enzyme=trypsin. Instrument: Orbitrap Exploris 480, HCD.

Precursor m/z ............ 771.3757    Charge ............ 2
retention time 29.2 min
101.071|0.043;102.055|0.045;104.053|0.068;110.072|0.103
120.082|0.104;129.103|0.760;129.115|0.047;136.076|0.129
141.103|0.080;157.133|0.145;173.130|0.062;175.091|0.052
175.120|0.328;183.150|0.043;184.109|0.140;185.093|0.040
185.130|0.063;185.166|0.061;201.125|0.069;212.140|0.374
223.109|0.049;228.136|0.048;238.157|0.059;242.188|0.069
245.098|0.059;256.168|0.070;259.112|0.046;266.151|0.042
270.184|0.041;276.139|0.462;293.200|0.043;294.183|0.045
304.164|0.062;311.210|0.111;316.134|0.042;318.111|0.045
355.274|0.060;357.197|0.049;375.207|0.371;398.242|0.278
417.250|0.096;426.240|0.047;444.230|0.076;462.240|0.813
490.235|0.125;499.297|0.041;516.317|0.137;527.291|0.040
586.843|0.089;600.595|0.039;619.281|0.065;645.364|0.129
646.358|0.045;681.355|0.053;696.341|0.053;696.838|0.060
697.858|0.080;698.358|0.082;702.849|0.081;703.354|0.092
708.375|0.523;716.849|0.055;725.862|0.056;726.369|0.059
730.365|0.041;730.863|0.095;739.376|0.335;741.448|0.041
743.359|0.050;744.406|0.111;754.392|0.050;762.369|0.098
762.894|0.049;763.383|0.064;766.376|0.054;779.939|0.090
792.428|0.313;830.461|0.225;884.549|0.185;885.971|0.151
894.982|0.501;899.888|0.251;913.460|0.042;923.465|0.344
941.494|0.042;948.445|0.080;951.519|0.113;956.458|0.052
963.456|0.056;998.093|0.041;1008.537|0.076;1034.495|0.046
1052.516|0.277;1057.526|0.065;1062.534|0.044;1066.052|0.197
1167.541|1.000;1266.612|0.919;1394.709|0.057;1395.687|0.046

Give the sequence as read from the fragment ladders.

The precursor at m/z 771.3757 with charge 2+ has a neutral mass of 1540.737 Da.

y ladder, read from the C-terminal end, beginning with water plus a proton (19.018):
y1 175.120: +156.102 = R
y2 304.164: +129.044 = E
y3 417.250: +113.086 = L/I
y4 516.317: +99.067 = V
y5 645.364: +129.047 = E
y6 792.428: +147.064 = F
y7 923.465: +131.037 = M
y8 1052.516: +129.051 = E
y9 1167.541: +115.025 = D
y10 1266.612: +99.071 = V
y11 1394.709: +128.097 = K
Subtracting the last y ion from MH+: 147.04 = M(+15.99)

b series from the N-terminal end, starting value H+ (1.007):
b2 276.139: +275.132 = a gap consistent with F + Q, or K + M(+15.99)
b3 375.207: +99.068 = V
b4 490.235: +115.028 = D
b5 619.281: +129.046 = E

Assigned peptide M[+15.9949]KVDEMFEVIER, theoretical mass 1540.727 Da. These steps cannot tell L from I.

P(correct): 99%
Peak annotations:
- y1, 175.120
- y2, 304.164
- y3, 417.250
- y4, 516.317
- y5, 645.364
- y6, 792.428
- y7, 923.465
- y7^2, 462.240
- y8, 1052.516
- y9, 1167.541
- y10, 1266.612
- y11, 1394.709
- y11^2, 697.858
- b2, 276.139
- b3, 375.207
- b4, 490.235
- b5, 619.281
- y4-NH3, 499.297
- y8-H2O, 1034.495
- b2-CH4SO, 212.140
- b2-NH3, 259.112
- b3-CH4SO, 311.210
- b3-H2O, 357.197
- b4-CH4SO, 426.240
- prec-CH4SO^2, 739.376
- prec-H2O^2, 762.369
- Imm-E, 102.055
- Imm-M, 104.053
- Imm-F, 120.082
- Imm-R, 129.115
- y11^2 iso1, 698.358